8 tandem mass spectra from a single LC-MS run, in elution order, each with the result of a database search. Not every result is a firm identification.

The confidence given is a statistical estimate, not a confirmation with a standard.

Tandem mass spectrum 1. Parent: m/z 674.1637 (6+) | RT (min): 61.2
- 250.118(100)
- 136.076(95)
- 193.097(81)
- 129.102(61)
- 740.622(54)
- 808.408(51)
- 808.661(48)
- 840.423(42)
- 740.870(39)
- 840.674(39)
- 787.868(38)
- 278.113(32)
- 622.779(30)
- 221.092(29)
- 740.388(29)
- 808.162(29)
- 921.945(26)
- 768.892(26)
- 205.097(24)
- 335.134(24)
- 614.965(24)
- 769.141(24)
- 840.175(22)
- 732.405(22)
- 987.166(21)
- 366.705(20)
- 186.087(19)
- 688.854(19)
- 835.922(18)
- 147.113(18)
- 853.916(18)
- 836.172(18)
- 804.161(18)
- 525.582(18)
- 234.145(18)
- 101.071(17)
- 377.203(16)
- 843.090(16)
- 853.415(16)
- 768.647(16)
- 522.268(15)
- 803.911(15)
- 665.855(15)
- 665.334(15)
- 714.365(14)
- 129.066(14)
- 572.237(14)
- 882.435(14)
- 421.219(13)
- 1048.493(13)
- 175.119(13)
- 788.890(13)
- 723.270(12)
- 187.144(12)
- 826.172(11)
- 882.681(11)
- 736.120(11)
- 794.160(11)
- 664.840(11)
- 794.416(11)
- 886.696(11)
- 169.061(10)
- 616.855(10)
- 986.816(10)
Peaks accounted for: no ion series assigned
Peptide: no confident match

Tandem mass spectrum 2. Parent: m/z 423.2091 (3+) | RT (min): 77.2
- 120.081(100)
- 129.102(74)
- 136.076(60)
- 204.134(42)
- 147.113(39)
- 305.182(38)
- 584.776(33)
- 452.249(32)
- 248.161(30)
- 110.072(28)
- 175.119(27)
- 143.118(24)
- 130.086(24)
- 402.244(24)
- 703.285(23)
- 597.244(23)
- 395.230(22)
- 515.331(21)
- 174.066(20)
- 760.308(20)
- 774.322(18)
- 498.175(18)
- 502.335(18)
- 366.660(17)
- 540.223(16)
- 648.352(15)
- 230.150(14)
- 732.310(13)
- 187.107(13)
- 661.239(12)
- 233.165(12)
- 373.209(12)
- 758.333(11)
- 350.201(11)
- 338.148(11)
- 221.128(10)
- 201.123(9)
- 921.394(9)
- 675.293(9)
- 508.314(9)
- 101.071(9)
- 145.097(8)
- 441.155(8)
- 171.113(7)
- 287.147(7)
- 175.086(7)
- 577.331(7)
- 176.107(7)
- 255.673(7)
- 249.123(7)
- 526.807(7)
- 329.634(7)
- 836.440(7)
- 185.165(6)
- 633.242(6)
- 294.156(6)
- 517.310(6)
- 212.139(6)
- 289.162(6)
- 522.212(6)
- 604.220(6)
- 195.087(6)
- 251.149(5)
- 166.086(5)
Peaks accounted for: 120.081 imm. F, 129.102 a2, 136.076 imm. Y, 147.113 y1, 584.776 y9++, 248.161 y2, 110.072 imm. H, 130.086 y1-NH3, 597.244 b5, 395.230 y3, 760.308 b6, 498.175 internal GHMD(+57.02), 230.150 y2-H2O, 732.310 a6, 221.128 internal FT-CO, 508.314 y4, 441.155 internal HMD(+57.02), 249.123 internal FT, 294.156 b3, 604.220 internal HMD(+57.02)Y, 195.087 internal GH
Peptide: VGHMD(+57.02)YLFTK
Confidence: 45%
Not ruled out: VGHM(+57.02)DYLFTK, 15%; VGH(+57.02)MDYLFTK, 10%

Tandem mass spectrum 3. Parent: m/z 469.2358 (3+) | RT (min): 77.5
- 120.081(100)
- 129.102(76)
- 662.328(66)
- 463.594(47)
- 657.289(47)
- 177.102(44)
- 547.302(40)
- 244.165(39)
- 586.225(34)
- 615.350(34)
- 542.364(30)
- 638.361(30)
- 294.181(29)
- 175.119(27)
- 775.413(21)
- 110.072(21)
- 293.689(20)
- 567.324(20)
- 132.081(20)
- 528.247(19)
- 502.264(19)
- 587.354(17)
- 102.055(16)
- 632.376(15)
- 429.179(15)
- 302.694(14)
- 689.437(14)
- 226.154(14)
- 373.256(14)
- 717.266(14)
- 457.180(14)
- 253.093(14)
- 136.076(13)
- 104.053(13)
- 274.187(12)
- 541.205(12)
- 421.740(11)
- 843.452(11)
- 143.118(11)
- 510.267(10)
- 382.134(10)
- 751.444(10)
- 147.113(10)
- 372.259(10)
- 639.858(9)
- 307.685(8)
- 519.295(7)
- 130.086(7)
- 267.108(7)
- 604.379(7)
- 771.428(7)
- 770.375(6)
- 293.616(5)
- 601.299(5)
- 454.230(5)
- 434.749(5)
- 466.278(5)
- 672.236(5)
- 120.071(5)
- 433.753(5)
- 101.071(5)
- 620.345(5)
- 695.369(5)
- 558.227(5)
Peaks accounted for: 120.081 imm. F, 129.102 y1-H2O, 177.102 a1, 244.165 y2, 586.225 b4, 542.364 y5, 110.072 imm. H, 102.055 imm. E, 689.437 y6, 226.154 y2-H2O, 717.266 b5, 457.180 b3, 104.053 imm. M, 382.134 internal DHE, 147.113 y1, 372.259 y3, 130.086 y1-NH3, 293.616 b4++, 601.299 y10++, 558.227 a4
Peptide: (+57.02)-FDHEMFGLKPK
Confidence: 40%
Not ruled out: FDH(+57.02)EMFGLKPK, 30%; FD(+57.02)HEMFGLKPK, 10%
Taxon: Mus musculus

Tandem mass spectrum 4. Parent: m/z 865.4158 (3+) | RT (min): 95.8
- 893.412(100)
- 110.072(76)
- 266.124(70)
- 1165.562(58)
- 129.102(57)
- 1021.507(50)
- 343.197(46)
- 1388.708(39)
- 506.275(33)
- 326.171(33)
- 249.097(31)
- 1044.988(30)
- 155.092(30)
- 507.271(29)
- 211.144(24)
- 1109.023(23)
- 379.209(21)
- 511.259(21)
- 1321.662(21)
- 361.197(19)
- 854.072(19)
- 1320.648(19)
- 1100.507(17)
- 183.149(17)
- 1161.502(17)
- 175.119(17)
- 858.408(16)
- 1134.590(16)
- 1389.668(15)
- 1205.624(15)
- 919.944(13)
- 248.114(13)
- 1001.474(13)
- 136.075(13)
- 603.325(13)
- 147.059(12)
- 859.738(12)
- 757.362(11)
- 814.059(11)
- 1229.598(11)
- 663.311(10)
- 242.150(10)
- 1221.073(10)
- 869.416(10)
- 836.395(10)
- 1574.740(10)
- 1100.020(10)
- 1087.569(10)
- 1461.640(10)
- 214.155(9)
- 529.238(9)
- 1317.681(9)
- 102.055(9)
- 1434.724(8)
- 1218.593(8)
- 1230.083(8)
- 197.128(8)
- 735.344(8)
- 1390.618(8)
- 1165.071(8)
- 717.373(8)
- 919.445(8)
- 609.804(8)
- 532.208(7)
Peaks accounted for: 893.412 y8, 110.072 imm. H, 266.124 b2, 1021.507 y9, 506.275 y4, 249.097 b2-NH3, 1044.988 b18++, 507.271 b4, 379.209 b3, 511.259 y9++, 1321.662 y12 iso1, 361.197 b3-H2O, 1320.648 y12, 1161.502 b9, 175.119 y1, 858.408 b7, 1134.590 y10, 1205.624 y11, 919.944 y16++ iso1, 248.114 b2-H2O, 136.075 imm. Y, 603.325 y11++, 859.738 precursor-NH3+++, 757.362 b6, 242.150 internal QI, 836.395 y7, 1100.020 y19-NH3++, 214.155 internal QI-CO, 102.055 imm. E, 735.344 y6, 1165.071 y20++, 717.373 y13++, 919.445 y16++, 532.208 internal C(+71.04)EID
Peptide: HQIQSYTC(+71.04)EIDALKGTNDSLMR
Confidence: 75%

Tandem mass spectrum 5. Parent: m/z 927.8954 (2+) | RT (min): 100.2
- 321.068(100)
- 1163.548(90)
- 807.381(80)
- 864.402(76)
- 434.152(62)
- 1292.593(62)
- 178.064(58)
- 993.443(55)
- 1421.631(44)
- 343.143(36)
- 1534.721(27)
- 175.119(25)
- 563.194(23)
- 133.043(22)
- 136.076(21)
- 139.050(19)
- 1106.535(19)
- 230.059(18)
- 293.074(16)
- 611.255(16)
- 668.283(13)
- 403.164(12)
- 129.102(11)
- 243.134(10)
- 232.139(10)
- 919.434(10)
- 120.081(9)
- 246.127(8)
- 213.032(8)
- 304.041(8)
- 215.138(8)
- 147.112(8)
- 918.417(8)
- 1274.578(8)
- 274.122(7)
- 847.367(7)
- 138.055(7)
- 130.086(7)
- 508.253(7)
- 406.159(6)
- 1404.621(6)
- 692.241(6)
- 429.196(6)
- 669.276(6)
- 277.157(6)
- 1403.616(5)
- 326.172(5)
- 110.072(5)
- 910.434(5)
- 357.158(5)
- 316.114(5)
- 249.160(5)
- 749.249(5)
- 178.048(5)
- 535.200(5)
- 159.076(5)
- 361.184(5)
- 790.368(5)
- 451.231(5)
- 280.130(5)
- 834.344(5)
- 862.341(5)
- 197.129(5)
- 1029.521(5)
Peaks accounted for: 321.068 b2, 1163.548 y9, 864.402 y6, 434.152 b3, 1292.593 y10, 993.443 y7, 1421.631 y11, 1534.721 y12, 175.119 y1, 563.194 b4, 133.043 a1, 1106.535 y8, 293.074 a2, 668.283 y4, 403.164 internal C(+57.02)LE, 243.134 internal LE, 120.081 imm. F, 246.127 internal C(+57.02)L-CO, 215.138 internal LE-CO, 1274.578 y10-H2O, 274.122 internal C(+57.02)L, 847.367 y6-NH3, 508.253 y3, 406.159 a3, 1404.621 y11-NH3, 692.241 b5, 429.196 internal LEEG, 1403.616 y11-H2O, 326.172 internal EPV, 357.158 internal PVC(+57.02), 316.114 internal EEG, 749.249 b6, 535.200 a4, 361.184 y2, 834.344 a7, 862.341 b7, 197.129 internal PV
Peptide: C(+57.02)C(+57.02)LEEGLEPVC(+57.02)FE(+57.02)R
Confidence: 70%

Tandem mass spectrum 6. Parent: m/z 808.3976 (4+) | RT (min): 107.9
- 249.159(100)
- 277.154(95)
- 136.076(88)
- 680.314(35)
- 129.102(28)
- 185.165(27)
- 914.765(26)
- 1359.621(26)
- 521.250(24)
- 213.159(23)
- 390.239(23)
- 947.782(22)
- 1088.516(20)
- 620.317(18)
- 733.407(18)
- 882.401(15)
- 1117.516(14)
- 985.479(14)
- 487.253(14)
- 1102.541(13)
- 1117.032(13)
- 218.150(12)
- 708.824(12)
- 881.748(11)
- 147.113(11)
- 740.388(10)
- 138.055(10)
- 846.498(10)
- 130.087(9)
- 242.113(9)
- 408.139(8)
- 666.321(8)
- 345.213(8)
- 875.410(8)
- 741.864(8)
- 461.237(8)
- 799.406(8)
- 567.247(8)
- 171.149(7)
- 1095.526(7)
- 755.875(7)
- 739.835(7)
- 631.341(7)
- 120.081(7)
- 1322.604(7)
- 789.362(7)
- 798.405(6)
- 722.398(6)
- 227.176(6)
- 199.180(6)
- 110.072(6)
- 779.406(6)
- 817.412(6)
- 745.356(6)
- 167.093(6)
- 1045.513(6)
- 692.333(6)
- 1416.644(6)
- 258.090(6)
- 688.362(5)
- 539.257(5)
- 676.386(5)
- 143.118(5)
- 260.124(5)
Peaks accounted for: 249.159 a2, 277.154 b2, 136.076 imm. Y, 680.314 y13++, 129.102 y1-H2O, 185.165 internal IV-CO, 914.765 y25+++, 1359.621 y13, 213.159 internal IV, 390.239 b3, 947.782 y26+++, 1088.516 y20++, 985.479 y27+++, 1102.541 y11, 218.150 y2, 147.113 y1, 130.087 y1-NH3, 875.410 y8, 461.237 y4, 631.341 y6, 227.176 internal LI, 199.180 internal LI-CO, 110.072 imm. H, 1045.513 y10, 258.090 internal PC(+57.02), 688.362 internal PLEGYK
Peptide: YLIVVTDGH(+57.02)PLEGYKEPC(+57.02)GGLEDAVNEAK
Confidence: 15%
Not ruled out: YLIVVTD(+57.02)GHPLEGYKEPC(+57.02)GGLEDAVNEAK, 5%; YLIVVTDGHPLEGYK(+57.02)EPC(+57.02)GGLEDAVNEAK, 5%; YLIVVTDGHPLEGYKE(+57.02)PC(+57.02)GGLEDAVNEAK, 5%

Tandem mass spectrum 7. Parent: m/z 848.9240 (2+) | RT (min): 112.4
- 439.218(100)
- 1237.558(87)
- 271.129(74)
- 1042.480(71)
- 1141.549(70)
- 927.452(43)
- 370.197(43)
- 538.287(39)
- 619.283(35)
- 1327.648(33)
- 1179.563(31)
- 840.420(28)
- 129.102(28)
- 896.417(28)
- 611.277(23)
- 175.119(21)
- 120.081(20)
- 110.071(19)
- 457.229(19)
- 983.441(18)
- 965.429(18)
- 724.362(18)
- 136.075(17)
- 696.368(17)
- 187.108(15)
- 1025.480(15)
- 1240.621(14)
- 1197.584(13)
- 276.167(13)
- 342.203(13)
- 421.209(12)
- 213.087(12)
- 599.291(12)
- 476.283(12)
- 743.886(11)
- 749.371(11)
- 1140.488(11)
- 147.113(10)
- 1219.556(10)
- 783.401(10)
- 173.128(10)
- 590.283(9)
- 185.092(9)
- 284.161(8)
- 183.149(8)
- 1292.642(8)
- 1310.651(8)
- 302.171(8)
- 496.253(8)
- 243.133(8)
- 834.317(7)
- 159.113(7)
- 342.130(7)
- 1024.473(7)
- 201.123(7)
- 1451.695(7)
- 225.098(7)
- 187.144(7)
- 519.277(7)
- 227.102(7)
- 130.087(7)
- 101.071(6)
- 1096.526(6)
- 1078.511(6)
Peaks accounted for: 439.218 b4-H2O, 271.129 b2, 1042.480 y10, 1141.549 y11, 927.452 y9, 370.197 b3, 538.287 b5-H2O, 1327.648 y13, 840.420 y8, 175.119 y1, 457.229 b4, 136.075 imm. Y, 696.368 y6, 187.108 internal VS, 1240.621 y12, 276.167 y2, 342.203 a3, 421.209 internal GYTV, 476.283 y4, 783.401 y7, 173.128 internal TV-CO, 284.161 internal TVT-H2O, 302.171 internal TVT, 243.133 a2, 159.113 internal VS-CO, 1024.473 y10-H2O, 201.123 internal TV
Peptide: (+27.99)-ELVSVVDSGSGYTVTR
Confidence: 90%
Precursor mass error: +1.1 ppm
Taxon: Mus musculus

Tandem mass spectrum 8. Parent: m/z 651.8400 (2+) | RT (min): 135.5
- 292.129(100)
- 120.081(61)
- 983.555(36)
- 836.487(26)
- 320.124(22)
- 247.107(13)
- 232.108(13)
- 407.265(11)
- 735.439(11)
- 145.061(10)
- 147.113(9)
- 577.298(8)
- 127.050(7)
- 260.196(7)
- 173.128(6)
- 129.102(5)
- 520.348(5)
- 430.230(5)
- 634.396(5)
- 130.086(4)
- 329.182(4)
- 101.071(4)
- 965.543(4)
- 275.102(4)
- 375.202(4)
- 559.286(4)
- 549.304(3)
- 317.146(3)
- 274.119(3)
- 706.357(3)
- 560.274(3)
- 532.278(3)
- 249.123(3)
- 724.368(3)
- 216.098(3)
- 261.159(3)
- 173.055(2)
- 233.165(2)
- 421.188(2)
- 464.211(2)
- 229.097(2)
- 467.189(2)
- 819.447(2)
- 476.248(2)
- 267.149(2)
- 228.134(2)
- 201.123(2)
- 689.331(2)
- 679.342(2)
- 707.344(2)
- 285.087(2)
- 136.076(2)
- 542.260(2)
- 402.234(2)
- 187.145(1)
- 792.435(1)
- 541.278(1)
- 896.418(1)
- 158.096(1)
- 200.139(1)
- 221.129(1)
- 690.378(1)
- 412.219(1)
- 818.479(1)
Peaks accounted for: 292.129 a2, 120.081 imm. F, 983.555 y8, 836.487 y7, 320.124 b2, 407.265 y3, 735.439 y6, 145.061 a1, 147.113 y1, 260.196 y2, 129.102 y1-H2O, 520.348 y4, 430.230 internal TTNL, 634.396 y5, 130.086 y1-NH3, 329.182 internal TNL, 965.543 y8-H2O, 375.202 internal NLF, 317.146 internal TTN, 249.123 internal FT, 216.098 internal TN, 261.159 internal LF, 173.055 b1, 233.165 internal LF-CO, 464.211 internal FTTN, 467.189 b3, 476.248 internal TNLF, 228.134 internal NL, 896.418 b7, 200.139 internal NL-CO, 221.129 internal FT-CO, 818.479 y7-H2O
Peptide: (+57.02)-DFFTTNLFLK
Confidence: 45%
Not ruled out: D(+57.02)FFTTNLFLK, 45%
Taxon: Mus musculus

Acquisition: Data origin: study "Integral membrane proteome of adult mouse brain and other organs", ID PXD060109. Organism: Mus musculus. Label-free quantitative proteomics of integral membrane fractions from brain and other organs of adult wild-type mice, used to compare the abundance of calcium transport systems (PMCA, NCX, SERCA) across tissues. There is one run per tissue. Experimental condition: genotype: wild type; material: bladder; extract: integral membrane fraction (carbonate-extracted); time: adult. Peptides were produced with trypsin as the protease.